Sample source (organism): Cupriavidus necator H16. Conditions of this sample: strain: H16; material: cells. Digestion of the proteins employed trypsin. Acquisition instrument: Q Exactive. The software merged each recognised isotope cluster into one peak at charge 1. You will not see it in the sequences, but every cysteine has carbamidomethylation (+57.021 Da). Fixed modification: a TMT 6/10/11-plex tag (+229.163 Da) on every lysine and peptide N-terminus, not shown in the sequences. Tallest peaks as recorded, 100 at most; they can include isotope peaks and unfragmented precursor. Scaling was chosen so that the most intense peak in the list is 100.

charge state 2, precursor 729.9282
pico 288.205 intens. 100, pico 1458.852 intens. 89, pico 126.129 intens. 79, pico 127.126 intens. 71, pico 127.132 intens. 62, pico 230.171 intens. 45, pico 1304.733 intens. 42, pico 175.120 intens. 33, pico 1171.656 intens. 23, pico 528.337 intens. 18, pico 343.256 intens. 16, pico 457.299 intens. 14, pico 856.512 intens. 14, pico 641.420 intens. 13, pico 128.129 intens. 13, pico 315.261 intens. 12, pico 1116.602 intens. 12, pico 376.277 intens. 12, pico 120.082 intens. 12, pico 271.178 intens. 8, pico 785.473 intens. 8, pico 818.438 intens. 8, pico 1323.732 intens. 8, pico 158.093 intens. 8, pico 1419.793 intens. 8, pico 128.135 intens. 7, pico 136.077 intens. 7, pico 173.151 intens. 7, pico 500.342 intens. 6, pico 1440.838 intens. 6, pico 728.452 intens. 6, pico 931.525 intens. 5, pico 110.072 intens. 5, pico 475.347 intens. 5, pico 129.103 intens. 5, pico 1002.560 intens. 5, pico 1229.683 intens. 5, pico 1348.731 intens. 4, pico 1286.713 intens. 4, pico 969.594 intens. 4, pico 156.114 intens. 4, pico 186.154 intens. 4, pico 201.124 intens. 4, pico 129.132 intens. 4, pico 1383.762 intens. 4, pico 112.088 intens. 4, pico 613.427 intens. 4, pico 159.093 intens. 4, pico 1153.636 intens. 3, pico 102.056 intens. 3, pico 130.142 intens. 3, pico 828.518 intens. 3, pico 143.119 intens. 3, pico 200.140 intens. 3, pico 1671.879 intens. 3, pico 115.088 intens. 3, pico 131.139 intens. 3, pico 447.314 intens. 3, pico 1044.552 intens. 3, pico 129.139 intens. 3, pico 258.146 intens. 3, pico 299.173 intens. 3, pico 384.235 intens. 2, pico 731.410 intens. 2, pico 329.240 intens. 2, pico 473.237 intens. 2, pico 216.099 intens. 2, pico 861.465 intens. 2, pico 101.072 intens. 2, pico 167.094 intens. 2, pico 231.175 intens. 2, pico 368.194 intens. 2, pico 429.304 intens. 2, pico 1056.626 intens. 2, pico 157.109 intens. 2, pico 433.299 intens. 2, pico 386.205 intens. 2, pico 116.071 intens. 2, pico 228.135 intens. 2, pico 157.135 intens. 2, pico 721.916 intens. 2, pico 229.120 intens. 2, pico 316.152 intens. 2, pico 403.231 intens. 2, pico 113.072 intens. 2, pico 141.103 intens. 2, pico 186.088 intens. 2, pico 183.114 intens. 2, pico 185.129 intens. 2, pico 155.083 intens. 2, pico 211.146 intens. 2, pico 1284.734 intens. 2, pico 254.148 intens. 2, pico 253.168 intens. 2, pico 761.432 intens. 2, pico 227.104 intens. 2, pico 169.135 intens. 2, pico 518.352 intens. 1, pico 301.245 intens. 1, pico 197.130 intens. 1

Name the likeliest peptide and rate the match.
LNAISGAISDLR [0.99]

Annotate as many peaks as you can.
288.205: y2; 1458.852: p; 126.129: reporter ion; 127.126: reporter ion; 127.132: reporter ion; 230.171: intact tag; 175.120: y1; 1171.656: b10; 528.337: b3; 343.256: b1; 457.299: b2; 856.512: b7; 641.420: b4; 128.129: reporter ion; 315.261: a1; 1116.602: y11; 271.178: y2-17; 785.473: b6; 818.438: y8; 158.093: y1-17; 128.135: reporter ion; 500.342: a3; 931.525: y9; 1002.560: y10; 969.594: b8; 201.124: int. IS; 129.132: reporter ion; 112.088: immonium R-17; 613.427: a4; 1153.636: b10-18; 130.142: reporter ion; 828.518: a7; 131.139: reporter ion; 129.139: reporter ion; 258.146: int. ISG; 299.173: int. NAI; 473.237: y4-17; 216.099: int. SGA; 231.175: intact tag M+1; 429.304: a2; 1056.626: b9; 157.109: y1-18; 386.205: y3-17; 157.135: int. AI-28; 229.120: int. DL; 316.152: int. ISD; 403.231: y3; 186.088: int. NA; 183.114: int. IS-18; 185.129: int. AI; 1284.734: b11

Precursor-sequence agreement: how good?
m/z (calc) = 729.9275; error = +0.9 ppm.

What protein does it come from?
Peptide chain release factor 2 (prfB, A0AAE5ZBJ8), residues 6 to 17.